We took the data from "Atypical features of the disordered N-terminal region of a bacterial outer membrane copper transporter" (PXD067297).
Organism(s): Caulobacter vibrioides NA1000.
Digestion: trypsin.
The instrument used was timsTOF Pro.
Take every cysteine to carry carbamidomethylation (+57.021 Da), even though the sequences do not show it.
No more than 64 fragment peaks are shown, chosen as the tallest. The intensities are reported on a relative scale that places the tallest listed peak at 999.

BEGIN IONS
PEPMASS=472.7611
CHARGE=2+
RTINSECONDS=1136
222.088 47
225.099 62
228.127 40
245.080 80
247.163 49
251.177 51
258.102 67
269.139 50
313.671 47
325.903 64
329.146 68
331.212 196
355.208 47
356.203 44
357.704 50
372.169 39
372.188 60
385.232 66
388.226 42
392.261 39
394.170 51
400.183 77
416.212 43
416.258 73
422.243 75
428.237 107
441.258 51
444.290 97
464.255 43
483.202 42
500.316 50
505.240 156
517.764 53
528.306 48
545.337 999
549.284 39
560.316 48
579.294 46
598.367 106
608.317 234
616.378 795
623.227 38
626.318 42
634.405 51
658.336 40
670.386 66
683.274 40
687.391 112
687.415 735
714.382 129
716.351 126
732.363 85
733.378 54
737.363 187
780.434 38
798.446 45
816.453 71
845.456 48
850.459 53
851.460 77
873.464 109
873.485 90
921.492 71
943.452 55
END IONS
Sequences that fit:
#1 AGEAATLVGR 99%
Elemental formula: C39H69N13O14; Cleavages seen: 7 of 9; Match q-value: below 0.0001; Precursor neutral mass: 943.508 Da; Stretches of unproven order: V8-R10
Marked peaks:
329.15 → b4
331.21 → y3
372.19 → a5
400.18 → b5
428.24 → y9-H2O++
444.29 → y4
464.26 → parent-NH3++
528.31 → y5-NH3
545.34 → y5
598.37 → y6-H2O
616.38 → y6
670.39 → y7-NH3
687.42 → y7
798.45 → y8-H2O
816.45 → y8
873.49 → y9